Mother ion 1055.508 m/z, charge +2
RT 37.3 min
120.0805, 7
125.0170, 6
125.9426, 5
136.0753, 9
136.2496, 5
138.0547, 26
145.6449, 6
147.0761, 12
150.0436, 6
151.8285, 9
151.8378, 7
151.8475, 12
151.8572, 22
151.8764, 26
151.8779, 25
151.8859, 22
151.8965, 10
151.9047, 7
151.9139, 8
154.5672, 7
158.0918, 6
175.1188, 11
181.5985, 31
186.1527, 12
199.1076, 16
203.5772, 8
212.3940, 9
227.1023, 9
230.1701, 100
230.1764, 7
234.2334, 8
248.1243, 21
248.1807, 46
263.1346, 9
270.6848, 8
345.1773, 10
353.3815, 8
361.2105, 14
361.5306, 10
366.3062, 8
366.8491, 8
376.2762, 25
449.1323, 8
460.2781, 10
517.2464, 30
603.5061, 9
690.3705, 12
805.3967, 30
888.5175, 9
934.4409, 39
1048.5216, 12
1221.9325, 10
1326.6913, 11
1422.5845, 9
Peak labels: 147.0761 is y1 +Q, 248.1243 is y2 +T, 345.1773 is y3 +P, 361.2105 is b1 +[TMT6plex]-M, 460.2781 is b2 +V, 690.3705 is b4 +TE, 805.3967 is b5 +D, 934.4409 is b6 +E, 230.1701 is whole tag
First choice: [TMT6plex]-MVTEDEITQTESTAPTQ
Conf.: 99%
Modified residues: a TMT 6/10/11-plex tag on the N-terminus | Theoretical neutral mass: 2108.9986 Da | Matched intensity: 30% | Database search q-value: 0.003 | Protein: Large ribosomal subunit protein mL39 (Mrpl39, A6JL56) | Organism: Rattus norvegicus | Precursor neutral mass: 2109.001 Da | Stretches of unproven order: T3-E4, I7-A14

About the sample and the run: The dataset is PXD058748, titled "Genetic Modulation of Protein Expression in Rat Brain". The sample comes from Rattus norvegicus. Experimental condition: material: whole brain. Proteolysis: trypsin. Spectra from Orbitrap Fusion, fragmentation method HCD.